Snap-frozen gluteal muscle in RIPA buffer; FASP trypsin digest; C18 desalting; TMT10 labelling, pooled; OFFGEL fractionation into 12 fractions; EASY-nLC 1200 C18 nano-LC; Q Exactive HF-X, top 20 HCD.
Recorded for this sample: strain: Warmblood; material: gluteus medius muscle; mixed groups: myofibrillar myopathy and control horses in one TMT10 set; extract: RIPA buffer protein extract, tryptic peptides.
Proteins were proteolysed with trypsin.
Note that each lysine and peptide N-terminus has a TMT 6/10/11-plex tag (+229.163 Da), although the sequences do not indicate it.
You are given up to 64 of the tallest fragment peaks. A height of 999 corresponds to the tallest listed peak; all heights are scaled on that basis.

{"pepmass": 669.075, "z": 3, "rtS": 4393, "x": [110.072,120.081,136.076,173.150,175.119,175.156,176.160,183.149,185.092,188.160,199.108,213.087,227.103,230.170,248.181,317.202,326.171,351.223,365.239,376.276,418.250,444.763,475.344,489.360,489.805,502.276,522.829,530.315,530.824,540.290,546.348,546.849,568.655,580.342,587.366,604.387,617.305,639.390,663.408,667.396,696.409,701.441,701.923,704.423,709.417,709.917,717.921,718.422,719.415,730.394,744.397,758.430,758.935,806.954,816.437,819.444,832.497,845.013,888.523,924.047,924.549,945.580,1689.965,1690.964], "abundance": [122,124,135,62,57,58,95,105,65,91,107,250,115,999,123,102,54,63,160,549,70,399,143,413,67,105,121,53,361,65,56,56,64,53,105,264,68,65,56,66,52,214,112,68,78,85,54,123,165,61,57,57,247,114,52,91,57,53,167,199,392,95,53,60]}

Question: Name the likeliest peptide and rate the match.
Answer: STIGKDLIDDLK (99%)

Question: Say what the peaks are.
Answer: 230.17: whole tag, 317.20: b1, 376.28: y1, 418.25: b2, 489.36: y2, 530.32: internal-GKD, 530.82: b6++, 587.37: b7++, 604.39: y3, 719.42: y4, 758.94: b10++, 832.50: y5, 845.01: y11++

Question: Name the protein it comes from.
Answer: Annexin (ANXA4, F6S9R7), residues 60 to 71.

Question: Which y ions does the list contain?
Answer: y1, y2, y3, y4, y5 and y11.